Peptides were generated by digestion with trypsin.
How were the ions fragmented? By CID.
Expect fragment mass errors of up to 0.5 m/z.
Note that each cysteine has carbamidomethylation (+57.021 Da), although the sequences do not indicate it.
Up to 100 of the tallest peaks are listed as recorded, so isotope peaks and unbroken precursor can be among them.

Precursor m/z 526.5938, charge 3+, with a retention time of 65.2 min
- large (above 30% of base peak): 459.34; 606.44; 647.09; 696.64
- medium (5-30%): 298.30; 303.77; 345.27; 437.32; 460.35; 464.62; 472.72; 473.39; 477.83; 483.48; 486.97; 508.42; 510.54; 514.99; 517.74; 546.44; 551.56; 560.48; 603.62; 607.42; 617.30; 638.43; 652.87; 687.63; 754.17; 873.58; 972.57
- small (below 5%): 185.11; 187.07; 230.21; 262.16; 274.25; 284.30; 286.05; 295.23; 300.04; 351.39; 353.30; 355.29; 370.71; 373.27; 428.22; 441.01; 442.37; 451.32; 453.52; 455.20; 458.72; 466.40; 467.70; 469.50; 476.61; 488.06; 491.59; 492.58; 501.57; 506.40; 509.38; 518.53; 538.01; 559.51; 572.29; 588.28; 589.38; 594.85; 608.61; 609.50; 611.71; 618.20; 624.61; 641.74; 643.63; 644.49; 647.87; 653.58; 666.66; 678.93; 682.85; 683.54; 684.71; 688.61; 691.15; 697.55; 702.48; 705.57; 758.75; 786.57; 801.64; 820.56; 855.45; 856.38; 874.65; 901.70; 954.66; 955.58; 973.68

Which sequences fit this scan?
{"ADVSNRDDVFNAVR": 0.99}

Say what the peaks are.
647.09	y11++
696.64	y12++
606.44	y5
459.34	y4
486.97	b9++
464.62	y12+++
303.77	y5++
607.42	y5 iso1
603.62	y10++
560.48	b10++
477.83	b9-H2O++
754.17	y13++
972.57	b9
873.58	b8
546.44	y9++
345.27	y3
687.63	y12-H2O++
617.30	b11++
437.32	b8++
652.87	b12++
460.35	y4 iso1
589.38	y5-NH3
274.25	y2
705.57	y6
702.48	b13++
187.07	b2
973.68	b9 iso1
820.56	y7
855.45	b8-H2O
874.65	b8 iso1

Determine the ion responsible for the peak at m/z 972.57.
The m/z 972.57 peak is b9, meaning the first 9 residues (ADVSNRDDV), charge 1+.

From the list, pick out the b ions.
b2, b8, b9, b10, b11, b12 and b13.

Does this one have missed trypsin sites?
1; cleavage was missed after R6.

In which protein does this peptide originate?
Diacetyl reductase [(S)-acetoin forming] (butA, P66775), residues 60 to 73.